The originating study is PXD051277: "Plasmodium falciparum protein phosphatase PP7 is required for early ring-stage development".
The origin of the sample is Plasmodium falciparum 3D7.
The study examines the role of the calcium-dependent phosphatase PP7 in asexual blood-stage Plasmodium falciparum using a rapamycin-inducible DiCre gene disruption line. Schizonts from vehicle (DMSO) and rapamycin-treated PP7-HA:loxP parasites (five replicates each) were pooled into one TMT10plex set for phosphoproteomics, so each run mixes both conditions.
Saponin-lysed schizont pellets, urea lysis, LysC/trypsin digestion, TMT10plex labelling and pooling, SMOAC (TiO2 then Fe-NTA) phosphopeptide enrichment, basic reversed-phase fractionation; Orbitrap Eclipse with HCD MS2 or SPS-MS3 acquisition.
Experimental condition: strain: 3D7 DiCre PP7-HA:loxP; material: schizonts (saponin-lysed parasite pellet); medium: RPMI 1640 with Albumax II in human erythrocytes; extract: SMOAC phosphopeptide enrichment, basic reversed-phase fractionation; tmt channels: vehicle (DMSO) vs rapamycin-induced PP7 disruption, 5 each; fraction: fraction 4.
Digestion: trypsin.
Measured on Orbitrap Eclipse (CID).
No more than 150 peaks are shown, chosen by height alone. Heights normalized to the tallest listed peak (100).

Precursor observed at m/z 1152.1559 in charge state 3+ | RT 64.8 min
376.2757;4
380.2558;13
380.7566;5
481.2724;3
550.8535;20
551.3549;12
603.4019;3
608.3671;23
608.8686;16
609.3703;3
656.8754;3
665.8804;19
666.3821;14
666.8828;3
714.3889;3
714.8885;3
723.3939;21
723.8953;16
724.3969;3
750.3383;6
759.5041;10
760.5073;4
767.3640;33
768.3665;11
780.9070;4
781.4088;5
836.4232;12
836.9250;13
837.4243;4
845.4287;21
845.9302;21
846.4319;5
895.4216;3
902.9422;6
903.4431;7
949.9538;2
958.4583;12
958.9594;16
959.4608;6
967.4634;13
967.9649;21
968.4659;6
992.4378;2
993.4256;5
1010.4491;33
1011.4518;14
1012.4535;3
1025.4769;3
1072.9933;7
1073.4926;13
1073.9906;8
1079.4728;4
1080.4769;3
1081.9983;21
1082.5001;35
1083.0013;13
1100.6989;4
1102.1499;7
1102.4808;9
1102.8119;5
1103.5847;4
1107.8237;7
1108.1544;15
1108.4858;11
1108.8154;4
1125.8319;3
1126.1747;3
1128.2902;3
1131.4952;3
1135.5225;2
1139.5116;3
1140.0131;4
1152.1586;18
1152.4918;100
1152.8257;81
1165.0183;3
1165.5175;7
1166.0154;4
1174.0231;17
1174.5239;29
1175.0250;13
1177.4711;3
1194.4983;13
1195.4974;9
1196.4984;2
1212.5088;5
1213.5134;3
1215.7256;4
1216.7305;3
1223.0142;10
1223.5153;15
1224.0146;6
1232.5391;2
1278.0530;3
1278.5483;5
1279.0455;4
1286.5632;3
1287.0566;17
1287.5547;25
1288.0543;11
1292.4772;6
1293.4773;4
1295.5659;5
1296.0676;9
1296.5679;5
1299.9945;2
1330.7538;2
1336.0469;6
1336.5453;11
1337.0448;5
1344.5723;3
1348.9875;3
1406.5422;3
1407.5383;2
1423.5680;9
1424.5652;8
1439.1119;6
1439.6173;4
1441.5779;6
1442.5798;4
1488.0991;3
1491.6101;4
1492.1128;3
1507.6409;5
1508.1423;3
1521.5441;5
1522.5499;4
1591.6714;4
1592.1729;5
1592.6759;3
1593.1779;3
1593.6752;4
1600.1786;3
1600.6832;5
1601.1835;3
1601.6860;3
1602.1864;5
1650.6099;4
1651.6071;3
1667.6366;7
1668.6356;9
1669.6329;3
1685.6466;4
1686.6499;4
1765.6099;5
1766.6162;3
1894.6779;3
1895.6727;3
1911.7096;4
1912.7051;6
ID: (tmt)-NHGNDQDS(ph)DNDEDEDDDDIIDRNIK(tmt)
Confidence in the match: secure, 99%
Monoisotopic mass: 3453.4483 Da; Intensity explained: 64%; Bonds covered: 17 of 24; Neutral mass: 3453.446 Da; Order taken from the database: N1-H2, G3-D5, N10-D11, I19-D21, N23-I24
Annotation: 376.2757 (y1) | 380.2558 (y4 2+) | 380.7566 (y4 2+ isotope) | 481.2724 (b2) | 550.8535 (y7 2+) | 551.3549 (y7 2+ isotope) | 603.4019 (y3) | 608.3671 (y8 2+) | 608.8686 (y8 2+ isotope) | 609.3703 (y8 2+ 2nd isotope) | 656.8754 (y9-H2O 2+) | 665.8804 (y9 2+) | 666.3821 (y9 2+ isotope) | 666.8828 (y9 2+ 2nd isotope) | 714.3889 (y10-H2O 2+) | 714.8885 (y10-H2O 2+ isotope) | 723.3939 (y10 2+) | 723.8953 (y10 2+ isotope) | 724.3969 (y10 2+ 2nd isotope) | 750.3383 (b5-NH3) | 759.5041 (y4) | 760.5073 (y4 isotope) | 767.3640 (b5) | 768.3665 (b5 isotope) | 780.9070 (y11 2+) | 781.4088 (y11 2+ isotope) | 836.4232 (y12-H2O 2+) | 836.9250 (y12-H2O 2+ isotope) | 837.4243 (y12-H2O 2+ 2nd isotope) | 845.4287 (y12 2+) | 845.9302 (y12 2+ isotope) | 846.4319 (y12 2+ 2nd isotope) | 895.4216 (b6) | 902.9422 (y13 2+) | 903.4431 (y13 2+ isotope) | 958.4583 (y14-H2O 2+) | 958.9594 (y14-NH3 2+) | 959.4608 (y14-NH3 2+ isotope) | 967.4634 (y14 2+) | 967.9649 (y14 2+ isotope) | 968.4659 (y14 2+ 2nd isotope) | 992.4378 (b7-H2O) | 993.4256 (b7-NH3) | 1010.4491 (b7) | 1011.4518 (b7 isotope) | 1012.4535 (b7 2nd isotope) | 1072.9933 (y16-H2O 2+) | 1073.4926 (y16-NH3 2+) | 1073.9906 (y16-NH3 2+ isotope) | 1079.4728 (b8-H3PO4) | 1080.4769 (b8-H3PO4 isotope) | 1081.9983 (y16 2+) | 1082.5001 (y16 2+ isotope) | 1083.0013 (y16 2+ 2nd isotope) | 1100.6989 (y7) | 1139.5116 (y17 2+) | 1140.0131 (y17 2+ isotope) | 1152.1586 (p 3+) | 1174.0231 (y18-H3PO4 2+) | 1174.5239 (y18-H3PO4 2+ isotope) | 1175.0250 (y18-H3PO4 2+ 2nd isotope) | 1194.4983 (b9-H3PO4) | 1195.4974 (b9-H3PO4 isotope) | 1196.4984 (b9-H3PO4 2nd isotope) | 1215.7256 (y8) | 1216.7305 (y8 isotope) | 1223.0142 (y18 2+) | 1223.5153 (y18 2+ isotope) | 1224.0146 (y18 2+ 2nd isotope) | 1292.4772 (b9) | 1293.4773 (b9 isotope) | 1295.5659 (y20-H3PO4 2+) | 1296.0676 (y20-H3PO4 2+ isotope) | 1296.5679 (y20-H3PO4 2+ 2nd isotope) | 1330.7538 (y9) | 1336.0469 (y20-NH3 2+) | 1336.5453 (y20-NH3 2+ isotope) | 1337.0448 (y20-NH3 2+ 2nd isotope) | 1423.5680 (b11-H3PO4) | 1424.5652 (b11-H3PO4 isotope) | 1521.5441 (b11) | 1522.5499 (b11 isotope) | 1667.6366 (b13-H3PO4) | 1668.6356 (b13-H3PO4 isotope) | 1669.6329 (b13-H3PO4 2nd isotope) | 1765.6099 (b13) | 1766.6162 (b13 isotope) | 1911.7096 (b15-H3PO4) | 1912.7051 (b15-H3PO4 isotope)